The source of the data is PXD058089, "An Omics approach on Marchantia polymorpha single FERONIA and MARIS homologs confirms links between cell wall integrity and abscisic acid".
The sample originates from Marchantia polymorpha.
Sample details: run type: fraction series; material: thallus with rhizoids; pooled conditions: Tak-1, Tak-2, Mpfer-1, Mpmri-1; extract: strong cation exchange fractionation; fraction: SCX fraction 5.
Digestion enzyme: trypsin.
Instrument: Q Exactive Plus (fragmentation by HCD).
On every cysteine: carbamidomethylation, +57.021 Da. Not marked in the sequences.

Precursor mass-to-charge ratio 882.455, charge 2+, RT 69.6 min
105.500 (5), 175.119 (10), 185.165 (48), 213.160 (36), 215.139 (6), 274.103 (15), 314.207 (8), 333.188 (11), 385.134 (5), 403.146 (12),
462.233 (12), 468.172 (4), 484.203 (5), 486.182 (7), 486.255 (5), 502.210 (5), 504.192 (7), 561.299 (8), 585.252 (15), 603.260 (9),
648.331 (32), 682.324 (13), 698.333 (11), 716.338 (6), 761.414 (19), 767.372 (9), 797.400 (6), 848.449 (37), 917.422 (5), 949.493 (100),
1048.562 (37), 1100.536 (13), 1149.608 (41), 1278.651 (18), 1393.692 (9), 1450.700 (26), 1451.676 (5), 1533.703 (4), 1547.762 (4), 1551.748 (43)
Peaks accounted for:
ion	m/z
y1	175.119
a2	185.165
b2	213.160
int IT	215.139
int TGD	274.103
b3	314.207
y3	333.188
int TGDE	403.146
y4	462.233
b5	486.255
y5	561.299
y6	648.331
b7-H2O	698.333
y7	761.414
y15-H2O^2+	767.372
b8-H2O	797.400
y8	848.449
y9	949.493
y10	1048.562
y11	1149.608
y12	1278.651
y14	1450.700
y15	1551.748
Proposed sequence: VITGDETVTSLSVESAR [confident, 99%]
Calculated mass: 1762.8949 Da
Cleavages seen: 13 of 16
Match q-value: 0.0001
Source protein: beta-ketoacyl-[acyl-carrier-protein] synthase III (MARPO_0040s0081, A0A2R6X2S2)
Residues: 126-142
Organism: Marchantia polymorpha
Neutral mass: 1762.895 Da